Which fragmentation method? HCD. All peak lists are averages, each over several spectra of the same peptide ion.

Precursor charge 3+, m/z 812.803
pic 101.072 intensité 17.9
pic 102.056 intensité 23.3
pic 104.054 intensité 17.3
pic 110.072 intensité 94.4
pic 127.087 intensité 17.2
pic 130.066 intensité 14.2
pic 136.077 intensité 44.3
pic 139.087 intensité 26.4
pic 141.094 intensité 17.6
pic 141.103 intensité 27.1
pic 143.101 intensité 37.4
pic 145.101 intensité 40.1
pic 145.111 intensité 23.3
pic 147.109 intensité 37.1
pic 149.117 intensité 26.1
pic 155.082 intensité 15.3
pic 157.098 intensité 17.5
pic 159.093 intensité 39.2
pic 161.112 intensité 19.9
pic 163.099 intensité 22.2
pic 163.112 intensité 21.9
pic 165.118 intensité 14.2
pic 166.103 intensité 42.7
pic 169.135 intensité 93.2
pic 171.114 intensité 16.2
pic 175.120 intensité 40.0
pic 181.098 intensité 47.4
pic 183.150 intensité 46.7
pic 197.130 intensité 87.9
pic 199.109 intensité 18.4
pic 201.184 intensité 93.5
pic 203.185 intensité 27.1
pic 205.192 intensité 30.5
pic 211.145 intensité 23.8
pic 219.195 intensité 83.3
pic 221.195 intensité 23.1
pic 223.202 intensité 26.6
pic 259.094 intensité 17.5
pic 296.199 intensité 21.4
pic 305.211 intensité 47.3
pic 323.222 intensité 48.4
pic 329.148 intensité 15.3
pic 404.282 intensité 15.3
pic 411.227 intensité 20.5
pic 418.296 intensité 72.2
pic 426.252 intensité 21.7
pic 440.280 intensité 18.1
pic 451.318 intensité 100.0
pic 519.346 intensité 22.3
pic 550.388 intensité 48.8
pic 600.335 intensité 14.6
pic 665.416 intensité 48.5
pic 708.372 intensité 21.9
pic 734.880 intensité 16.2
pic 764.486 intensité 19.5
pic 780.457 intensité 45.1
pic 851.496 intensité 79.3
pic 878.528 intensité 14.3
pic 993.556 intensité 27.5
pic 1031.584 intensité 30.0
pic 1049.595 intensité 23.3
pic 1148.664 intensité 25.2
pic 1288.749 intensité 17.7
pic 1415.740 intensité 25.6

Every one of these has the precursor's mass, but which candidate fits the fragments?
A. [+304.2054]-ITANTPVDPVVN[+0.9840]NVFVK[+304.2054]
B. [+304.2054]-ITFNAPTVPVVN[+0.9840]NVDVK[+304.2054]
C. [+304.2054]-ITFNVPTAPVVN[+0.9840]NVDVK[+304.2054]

B, [+304.2054]-ITFNAPTVPVVN[+0.9840]NVDVK[+304.2054].

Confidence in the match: 0.95
Competing matches: [+304.2054]-ITFNAPTVPVVNN[+0.9840]VDVK[+304.2054] (0.05)
Assigned peaks for the leading candidate: 451.318: y1; 851.496: b5; 418.296: b1; 550.388: y2; 665.416: y3; 305.211: whole tag; 780.457: b4; 1031.584: b7-H2O; 993.556: y6; 1148.664: b8; 1049.595: b7; 519.346: b2; 296.199: internal VPV; 411.227: internal PVVN[+0.9840]; 764.486: y4; 1288.749: y9; 329.148: internal VN[+0.9840]N; 878.528: y5